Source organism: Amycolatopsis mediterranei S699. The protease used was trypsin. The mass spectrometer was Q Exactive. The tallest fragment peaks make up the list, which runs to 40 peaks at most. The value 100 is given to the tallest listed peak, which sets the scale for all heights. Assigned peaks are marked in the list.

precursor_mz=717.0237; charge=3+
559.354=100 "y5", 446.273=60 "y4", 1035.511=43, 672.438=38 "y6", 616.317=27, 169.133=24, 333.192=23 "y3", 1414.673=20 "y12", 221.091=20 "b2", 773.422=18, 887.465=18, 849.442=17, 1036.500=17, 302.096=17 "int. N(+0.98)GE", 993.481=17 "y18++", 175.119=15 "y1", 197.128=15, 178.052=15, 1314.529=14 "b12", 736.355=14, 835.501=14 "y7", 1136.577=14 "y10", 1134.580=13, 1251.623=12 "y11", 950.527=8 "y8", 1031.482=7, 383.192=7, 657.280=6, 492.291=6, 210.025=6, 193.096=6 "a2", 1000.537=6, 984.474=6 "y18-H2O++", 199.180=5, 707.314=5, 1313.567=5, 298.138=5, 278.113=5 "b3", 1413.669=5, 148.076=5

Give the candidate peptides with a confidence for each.
1. YGGTEVKYN(+0.98)GEDYLILSAR - 95%

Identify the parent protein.
Co-chaperonin GroES (groES, A0A9R0U660), residues 72 to 90.

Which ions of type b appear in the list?
b2, b3 and b12.

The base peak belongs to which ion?
m/z 559.354 is identified as y5, representing the last 5 residues (ILSAR), charge 1+.

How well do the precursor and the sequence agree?
Calc. m/z 717.0198, error +5.5 ppm.